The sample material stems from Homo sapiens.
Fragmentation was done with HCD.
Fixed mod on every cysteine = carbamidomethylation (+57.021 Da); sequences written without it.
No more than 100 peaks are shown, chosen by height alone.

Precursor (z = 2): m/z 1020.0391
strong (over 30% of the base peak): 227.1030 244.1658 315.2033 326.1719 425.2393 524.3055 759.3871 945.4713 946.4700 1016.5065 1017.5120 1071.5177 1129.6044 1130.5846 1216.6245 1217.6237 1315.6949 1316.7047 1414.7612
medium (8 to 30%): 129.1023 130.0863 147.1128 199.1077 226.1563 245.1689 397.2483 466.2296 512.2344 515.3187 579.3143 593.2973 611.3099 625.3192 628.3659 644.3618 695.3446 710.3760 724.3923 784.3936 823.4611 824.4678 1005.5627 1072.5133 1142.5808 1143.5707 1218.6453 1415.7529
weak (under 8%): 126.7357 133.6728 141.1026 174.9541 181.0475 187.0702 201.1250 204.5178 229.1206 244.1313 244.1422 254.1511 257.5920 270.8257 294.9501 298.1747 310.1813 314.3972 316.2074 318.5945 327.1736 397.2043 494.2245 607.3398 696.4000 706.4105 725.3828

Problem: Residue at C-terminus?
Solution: K (lysine).

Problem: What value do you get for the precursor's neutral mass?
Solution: Result 2038.064 Da; calc: (m/z − 1.00728) × 2.

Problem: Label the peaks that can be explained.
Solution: y1-H2O at 129.1023, y1-NH3 at 130.0863, y1 at 147.1128, b2 at 187.0702, internal PE-CO at 199.1077, internal SL at 201.1250, y2-H2O at 226.1563, internal PE at 227.1030, internal DI at 229.1206, y2 at 244.1658, y2 iso1 at 245.1689, y3-NH3 at 298.1747, y3 at 315.2033, y3 iso1 at 316.2074, internal DIP at 326.1719, internal DIP iso1 at 327.1736, b4 at 397.2043, internal PEVV at 425.2393, y5 at 515.3187, internal PEVVV at 524.3055, b6 at 625.3192, y6 at 644.3618, b7 at 724.3923, y7 at 759.3871, b8 at 823.4611, b8 iso1 at 824.4678, y8 at 945.4713, y8 iso1 at 946.4700, b10-H2O at 1005.5627, y9 at 1016.5065, y9 iso1 at 1017.5120, y10 at 1129.6044, y11 at 1216.6245, y11 iso1 at 1217.6237, y12 at 1315.6949, y12 iso1 at 1316.7047, y13 at 1414.7612, y13 iso1 at 1415.7529

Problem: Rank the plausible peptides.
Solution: ADIPEVVVSLAWDESLAPK
Probability correct: 99%
Alternative assignments: none found

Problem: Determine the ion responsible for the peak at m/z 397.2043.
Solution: The peak at m/z 397.2043 is assigned to b4, which represents the first 4 residues (ADIP), charge 1+.